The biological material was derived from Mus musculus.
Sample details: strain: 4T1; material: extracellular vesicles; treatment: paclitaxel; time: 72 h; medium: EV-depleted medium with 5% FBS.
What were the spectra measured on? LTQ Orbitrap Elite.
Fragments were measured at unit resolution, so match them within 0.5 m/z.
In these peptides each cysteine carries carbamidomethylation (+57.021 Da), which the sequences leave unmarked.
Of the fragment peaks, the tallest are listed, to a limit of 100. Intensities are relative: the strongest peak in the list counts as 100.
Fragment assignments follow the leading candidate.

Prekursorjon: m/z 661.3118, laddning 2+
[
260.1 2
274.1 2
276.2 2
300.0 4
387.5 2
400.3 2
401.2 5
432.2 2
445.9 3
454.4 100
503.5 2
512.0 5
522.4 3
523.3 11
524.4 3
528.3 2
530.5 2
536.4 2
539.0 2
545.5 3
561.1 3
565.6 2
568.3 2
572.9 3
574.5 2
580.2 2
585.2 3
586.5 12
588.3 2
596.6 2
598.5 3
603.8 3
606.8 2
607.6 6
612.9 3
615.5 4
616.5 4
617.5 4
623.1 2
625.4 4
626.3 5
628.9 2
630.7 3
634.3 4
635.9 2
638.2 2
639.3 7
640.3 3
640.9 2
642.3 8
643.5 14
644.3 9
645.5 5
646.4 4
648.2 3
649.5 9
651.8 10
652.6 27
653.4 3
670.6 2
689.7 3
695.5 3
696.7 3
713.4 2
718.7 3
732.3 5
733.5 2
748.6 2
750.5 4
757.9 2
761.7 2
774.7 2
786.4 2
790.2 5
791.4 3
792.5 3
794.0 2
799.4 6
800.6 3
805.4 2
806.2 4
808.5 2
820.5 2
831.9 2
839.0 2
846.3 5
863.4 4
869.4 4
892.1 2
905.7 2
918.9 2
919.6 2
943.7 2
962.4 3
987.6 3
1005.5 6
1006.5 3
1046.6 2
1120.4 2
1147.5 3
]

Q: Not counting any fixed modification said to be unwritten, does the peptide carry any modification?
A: The answer is no.

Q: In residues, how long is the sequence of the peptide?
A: Residues: 10.

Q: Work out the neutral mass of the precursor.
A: 1320.609 Da. Working: subtract the proton mass 1.00728 from the m/z, then multiply by 2.

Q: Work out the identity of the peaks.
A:
  454.4 y7++
  523.3 y4
  524.4 y4 13C
  634.3 y5-H2O
  642.3 a5
  652.6 parent-H2O++
  799.4 b6
  808.5 y6
  987.6 b8
  1005.5 y8-NH3
  1006.5 y8-NH3 13C
  1147.5 b9

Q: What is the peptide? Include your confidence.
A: LWDVREGMCR (very strong, 98%)

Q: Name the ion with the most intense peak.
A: m/z 454.4, ion y7++, the last 7 residues (VREGMCR), charge 2+.

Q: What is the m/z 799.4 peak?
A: The peak at m/z 799.4 is assigned to b6, which represents the first 6 residues (LWDVRE), charge 1+.

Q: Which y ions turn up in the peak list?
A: y4, y6 and y7.